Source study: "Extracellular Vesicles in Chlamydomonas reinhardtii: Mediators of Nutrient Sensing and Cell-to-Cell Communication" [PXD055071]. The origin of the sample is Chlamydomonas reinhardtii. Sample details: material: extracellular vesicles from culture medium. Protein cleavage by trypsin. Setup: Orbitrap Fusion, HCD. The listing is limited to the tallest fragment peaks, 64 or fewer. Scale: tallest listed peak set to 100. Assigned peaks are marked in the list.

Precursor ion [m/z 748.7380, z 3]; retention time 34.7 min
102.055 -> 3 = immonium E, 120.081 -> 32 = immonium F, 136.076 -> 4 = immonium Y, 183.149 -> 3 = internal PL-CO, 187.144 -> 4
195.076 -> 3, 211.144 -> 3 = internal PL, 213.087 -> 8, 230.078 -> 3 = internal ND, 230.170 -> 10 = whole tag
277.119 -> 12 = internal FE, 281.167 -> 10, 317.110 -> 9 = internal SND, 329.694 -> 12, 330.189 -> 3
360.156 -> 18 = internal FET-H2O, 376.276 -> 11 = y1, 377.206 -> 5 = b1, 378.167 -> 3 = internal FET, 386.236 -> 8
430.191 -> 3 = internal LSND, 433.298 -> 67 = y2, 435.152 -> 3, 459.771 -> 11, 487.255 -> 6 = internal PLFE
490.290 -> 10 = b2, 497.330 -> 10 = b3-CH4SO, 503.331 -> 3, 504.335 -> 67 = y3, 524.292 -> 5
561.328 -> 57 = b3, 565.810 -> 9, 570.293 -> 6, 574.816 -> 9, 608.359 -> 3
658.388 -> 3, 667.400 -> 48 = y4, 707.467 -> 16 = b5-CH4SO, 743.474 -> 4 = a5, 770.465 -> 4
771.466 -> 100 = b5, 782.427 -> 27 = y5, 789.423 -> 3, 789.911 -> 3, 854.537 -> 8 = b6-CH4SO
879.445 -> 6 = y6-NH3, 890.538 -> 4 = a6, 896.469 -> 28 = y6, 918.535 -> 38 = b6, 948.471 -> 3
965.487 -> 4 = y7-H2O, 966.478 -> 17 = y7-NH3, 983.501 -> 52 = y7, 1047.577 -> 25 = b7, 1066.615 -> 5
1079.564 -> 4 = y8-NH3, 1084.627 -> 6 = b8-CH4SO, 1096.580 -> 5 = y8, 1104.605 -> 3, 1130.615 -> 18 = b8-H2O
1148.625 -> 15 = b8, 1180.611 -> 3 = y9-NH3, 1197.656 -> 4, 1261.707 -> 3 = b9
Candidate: [+229.1629]-M[+15.9949]IAPLFETLSNDYAGK[+229.1629] - very strong
Mods: a TMT 6/10/11-plex tag on the N-terminus, oxidation on M1 and a TMT 6/10/11-plex tag on K16
Calculated mass: 2243.1914 Da
Explained intensity: 86%
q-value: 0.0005
Organism: Chlamydomonas reinhardtii
Measured neutral mass: 2243.192 Da
Residues whose order the peaks leave open: P4-L5